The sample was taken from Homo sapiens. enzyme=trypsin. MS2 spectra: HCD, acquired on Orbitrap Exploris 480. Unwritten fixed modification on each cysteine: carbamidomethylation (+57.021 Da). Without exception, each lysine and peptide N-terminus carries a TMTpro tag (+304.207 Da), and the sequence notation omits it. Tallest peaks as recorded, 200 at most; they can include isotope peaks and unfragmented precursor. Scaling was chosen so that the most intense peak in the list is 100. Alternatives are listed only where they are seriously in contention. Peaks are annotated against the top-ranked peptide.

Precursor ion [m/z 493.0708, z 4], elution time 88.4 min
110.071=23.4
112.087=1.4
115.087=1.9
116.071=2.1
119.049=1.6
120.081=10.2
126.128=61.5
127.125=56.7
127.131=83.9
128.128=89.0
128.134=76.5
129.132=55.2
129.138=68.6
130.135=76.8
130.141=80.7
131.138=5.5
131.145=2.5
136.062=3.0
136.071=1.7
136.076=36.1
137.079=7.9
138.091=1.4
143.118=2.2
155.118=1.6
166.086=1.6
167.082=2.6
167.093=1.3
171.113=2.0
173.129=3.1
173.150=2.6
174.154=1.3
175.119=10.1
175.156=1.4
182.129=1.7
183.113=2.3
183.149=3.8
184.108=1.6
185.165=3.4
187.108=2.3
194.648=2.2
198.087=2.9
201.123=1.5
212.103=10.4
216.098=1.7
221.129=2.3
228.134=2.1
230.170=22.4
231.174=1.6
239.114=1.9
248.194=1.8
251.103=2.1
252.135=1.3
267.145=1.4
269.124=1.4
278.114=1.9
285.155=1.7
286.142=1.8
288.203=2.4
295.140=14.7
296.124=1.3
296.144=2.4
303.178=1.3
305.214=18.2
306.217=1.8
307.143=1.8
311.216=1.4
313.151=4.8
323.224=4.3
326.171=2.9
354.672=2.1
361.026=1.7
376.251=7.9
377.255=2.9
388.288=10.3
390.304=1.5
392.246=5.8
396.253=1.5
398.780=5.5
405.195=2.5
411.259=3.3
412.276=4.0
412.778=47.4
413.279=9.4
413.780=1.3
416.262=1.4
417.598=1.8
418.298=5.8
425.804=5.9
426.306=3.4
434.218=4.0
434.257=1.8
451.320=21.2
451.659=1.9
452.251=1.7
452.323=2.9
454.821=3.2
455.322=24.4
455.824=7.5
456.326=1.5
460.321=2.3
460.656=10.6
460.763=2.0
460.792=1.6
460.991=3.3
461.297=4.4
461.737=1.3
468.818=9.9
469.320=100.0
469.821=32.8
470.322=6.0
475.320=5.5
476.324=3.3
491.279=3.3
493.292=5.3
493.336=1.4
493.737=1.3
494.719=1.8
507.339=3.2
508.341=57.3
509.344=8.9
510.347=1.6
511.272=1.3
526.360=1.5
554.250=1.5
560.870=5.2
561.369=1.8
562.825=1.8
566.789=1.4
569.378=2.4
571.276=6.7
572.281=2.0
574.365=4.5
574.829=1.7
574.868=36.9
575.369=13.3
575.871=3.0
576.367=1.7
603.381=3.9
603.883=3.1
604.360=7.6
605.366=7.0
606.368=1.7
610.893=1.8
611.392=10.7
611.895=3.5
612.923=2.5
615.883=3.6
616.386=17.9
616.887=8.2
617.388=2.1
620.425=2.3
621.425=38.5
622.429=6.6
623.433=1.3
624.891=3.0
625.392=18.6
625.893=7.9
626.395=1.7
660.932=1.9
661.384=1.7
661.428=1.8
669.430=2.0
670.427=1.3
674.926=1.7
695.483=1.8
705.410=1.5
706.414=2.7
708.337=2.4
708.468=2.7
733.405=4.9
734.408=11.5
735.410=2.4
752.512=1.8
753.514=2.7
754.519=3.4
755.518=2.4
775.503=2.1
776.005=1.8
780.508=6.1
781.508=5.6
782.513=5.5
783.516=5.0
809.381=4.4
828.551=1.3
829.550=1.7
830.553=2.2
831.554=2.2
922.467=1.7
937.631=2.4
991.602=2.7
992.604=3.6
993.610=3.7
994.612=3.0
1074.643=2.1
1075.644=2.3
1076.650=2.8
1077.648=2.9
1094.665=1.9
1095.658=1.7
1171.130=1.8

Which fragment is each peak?
y1 (451.320), y2 (508.341), y3 (621.425), y3^2 (311.216), b1 (392.246), b2^2 (412.778), b3 (937.631), b3^2 (469.320), b5^2 (574.868), b6^2 (625.392), b7^2 (674.926), y9-H2O^2 (780.508), b6-H2O^2 (616.386), internal-LG-CO (143.118), internal-LG (171.113), internal-TV-CO (173.129), internal-TV-H2O (183.113), internal-PN-CO (184.108), internal-NT-H2O (198.087), internal-TV (201.123), internal-PN (212.103), internal-NT (216.098), internal-PNT-H2O (295.140), internal-PNT (313.151), whole tag (305.214), reporter ion (126.128), reporter ion (127.125), reporter ion (127.131), reporter ion (128.128), reporter ion (128.134), reporter ion (129.132), reporter ion (129.138), reporter ion (130.135), reporter ion (130.141), reporter ion (131.138), reporter ion (131.145), internal-PNT-H2O M+1 (296.144), whole tag M+1 (306.217), b2^2 M+1 (413.279), b2^2 M+2 (413.780), y1 M+1 (452.323), b3^2 M+1 (469.821), b3^2 M+2 (470.322), y2 M+1 (509.344), y2 M+2 (510.347), b5^2 M+1 (575.369), b5^2 M+2 (575.871), b6-H2O^2 M+1 (616.887), b6-H2O^2 M+2 (617.388), y3 M+1 (622.429), y3 M+2 (623.433), b6^2 M+1 (625.893), b6^2 M+2 (626.395)

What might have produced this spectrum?
  SKLPNTVLGK | 99%

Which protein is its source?
EH domain-containing protein 1 (EHD1, Q9H4M9), residues 474 to 483.

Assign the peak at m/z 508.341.
m/z 508.341 is labelled y2, which refers to the last 2 residues (GK), charge 1+.